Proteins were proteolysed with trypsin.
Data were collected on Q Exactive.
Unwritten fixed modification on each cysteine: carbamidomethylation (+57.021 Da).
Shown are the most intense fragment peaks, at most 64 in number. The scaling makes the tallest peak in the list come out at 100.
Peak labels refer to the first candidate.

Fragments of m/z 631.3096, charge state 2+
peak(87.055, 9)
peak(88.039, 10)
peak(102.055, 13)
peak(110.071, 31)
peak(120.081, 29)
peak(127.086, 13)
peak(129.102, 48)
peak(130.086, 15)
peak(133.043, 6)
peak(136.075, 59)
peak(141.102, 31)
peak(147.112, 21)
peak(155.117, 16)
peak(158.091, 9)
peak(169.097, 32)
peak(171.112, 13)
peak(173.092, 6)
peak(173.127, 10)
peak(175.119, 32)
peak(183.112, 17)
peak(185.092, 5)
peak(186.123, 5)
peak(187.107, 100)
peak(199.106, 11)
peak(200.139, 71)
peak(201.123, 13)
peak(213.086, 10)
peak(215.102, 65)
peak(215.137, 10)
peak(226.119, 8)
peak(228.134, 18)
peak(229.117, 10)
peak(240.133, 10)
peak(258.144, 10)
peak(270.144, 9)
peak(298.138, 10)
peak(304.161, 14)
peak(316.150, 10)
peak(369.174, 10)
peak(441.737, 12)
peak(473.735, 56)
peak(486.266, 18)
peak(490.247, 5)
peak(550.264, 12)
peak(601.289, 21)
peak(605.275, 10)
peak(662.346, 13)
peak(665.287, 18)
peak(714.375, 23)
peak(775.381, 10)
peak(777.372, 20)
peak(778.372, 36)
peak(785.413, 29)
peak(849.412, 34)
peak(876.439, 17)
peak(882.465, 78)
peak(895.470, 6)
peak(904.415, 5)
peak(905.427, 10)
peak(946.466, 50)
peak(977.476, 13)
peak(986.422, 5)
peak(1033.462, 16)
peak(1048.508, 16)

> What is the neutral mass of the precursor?
Mass (neutral) 1260.605 Da, computed as (m/z − 1.00728) × 2.

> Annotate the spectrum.
175.12 [y1 +R], 304.16 [y2 +E], 550.26 [y4 +M(+15.99)V], 665.29 [y5 +D], 778.37 [y6 +L], 849.41 [y7 +A], 946.47 [y8 +P], 473.74 [y8 2+], 215.10 [b2 +DV], 316.15 [b3 +T], 158.09 [y1-NH3], 486.27 [y4-CH4SO], 601.29 [y5-CH4SO], 714.38 [y6-CH4SO], 785.41 [y7-CH4SO], 882.47 [y8-CH4SO], 441.74 [y8-CH4SO 2+], 298.14 [b3-H2O], 88.04 [a1], 187.11 [a2], 270.14 [int TPA], 102.06 [imm. E]

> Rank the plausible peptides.
DVTPALDM(+15.99)VER (confidence 99%)

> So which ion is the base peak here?
The ion at m/z 187.107 is a2, corresponding to the first 2 residues (DV), charge 1+, minus CO.

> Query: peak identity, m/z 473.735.
Ion: y8 2+. m/z: 473.735. Corresponds to the last 8 residues (PALDMVER), charge 2+.